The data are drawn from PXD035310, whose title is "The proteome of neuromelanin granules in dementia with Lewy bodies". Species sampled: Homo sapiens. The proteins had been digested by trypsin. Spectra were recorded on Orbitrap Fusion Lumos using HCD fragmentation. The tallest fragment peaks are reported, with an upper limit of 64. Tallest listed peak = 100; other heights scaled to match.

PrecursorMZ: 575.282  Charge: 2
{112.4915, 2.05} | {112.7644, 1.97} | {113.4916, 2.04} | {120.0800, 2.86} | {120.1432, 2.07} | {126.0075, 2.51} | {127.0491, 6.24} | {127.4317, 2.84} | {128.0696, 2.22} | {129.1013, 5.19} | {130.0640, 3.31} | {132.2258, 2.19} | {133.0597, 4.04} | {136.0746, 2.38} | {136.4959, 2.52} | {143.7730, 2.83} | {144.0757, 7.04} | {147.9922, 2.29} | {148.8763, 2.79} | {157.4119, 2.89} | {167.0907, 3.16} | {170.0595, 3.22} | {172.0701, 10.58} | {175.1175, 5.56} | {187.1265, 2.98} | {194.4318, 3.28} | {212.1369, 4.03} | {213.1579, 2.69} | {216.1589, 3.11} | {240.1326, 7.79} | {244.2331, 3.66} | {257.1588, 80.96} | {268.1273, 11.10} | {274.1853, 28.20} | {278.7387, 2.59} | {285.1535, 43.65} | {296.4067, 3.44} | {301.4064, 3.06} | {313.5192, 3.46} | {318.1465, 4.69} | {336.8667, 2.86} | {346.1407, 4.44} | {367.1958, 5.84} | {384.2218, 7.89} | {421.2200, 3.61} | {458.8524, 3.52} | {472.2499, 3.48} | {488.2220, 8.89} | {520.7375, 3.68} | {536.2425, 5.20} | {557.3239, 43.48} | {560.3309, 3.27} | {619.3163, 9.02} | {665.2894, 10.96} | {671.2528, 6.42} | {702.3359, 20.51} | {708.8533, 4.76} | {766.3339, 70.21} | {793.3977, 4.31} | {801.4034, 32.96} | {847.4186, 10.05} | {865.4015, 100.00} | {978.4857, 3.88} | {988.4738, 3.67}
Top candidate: (+57.02)-NLVTEDVM(+15.99)R
Probability correct: 75%
Peak identities: y7 (865.4015), a2 (257.1588), y6 (766.3339), b2 (285.1535), y7-CH4SO (801.4034), y6-CH4SO (702.3359), b2-NH3 (268.1273), y5 (665.2894), b1 (172.0701), b3 (384.2218), a1 (144.0757), b3-NH3 (367.1958), y1 (175.1175), y4 (536.2425), y8 (978.4857), y3 (421.2200), y4-CH4SO (472.2499), internal LV (213.1579)